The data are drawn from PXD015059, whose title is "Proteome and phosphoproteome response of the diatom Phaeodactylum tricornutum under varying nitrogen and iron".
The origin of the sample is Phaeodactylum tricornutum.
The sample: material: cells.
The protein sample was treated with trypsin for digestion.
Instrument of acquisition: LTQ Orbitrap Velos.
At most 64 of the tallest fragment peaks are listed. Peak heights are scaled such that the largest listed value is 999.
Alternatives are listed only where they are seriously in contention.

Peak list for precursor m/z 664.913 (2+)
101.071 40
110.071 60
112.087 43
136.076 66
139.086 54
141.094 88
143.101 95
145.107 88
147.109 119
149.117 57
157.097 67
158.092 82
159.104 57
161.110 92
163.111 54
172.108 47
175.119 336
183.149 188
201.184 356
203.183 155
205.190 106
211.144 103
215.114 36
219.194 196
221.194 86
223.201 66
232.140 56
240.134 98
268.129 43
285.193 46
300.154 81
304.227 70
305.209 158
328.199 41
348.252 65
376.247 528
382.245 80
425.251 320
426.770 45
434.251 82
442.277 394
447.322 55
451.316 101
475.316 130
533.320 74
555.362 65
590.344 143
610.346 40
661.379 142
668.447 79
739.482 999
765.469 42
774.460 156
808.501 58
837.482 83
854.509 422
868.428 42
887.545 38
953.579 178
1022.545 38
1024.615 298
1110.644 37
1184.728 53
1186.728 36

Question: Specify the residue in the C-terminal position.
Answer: Arginine, R.

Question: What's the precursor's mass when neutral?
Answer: 1327.811 Da, the result of (m/z minus 1.00728) times 2.

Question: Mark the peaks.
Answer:
| m/z | ion |
|---|---|
| 112.087 | immonium R-17 |
| 158.092 | y1-17 |
| 175.119 | y1 |
| 183.149 | IP-28 internal |
| 211.144 | IP internal |
| 215.114 | y2-17 |
| 232.140 | y2 |
| 300.154 | DAL internal |
| 328.199 | y3-17 |
| 348.252 | a1 |
| 376.247 | b1 |
| 425.251 | y4-17 |
| 442.277 | y4 |
| 447.322 | a2 |
| 475.316 | b2 |
| 555.362 | y5 |
| 590.344 | b3 |
| 661.379 | b4 |
| 668.447 | y6 |
| 739.482 | y7 |
| 774.460 | b5 |
| 837.482 | y8-17 |
| 854.509 | y8 |
| 887.545 | b6 |
| 953.579 | y9 |

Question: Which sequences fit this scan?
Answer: (+304.21)-AVDALIPIGR
P(correct): 99%
Next best: none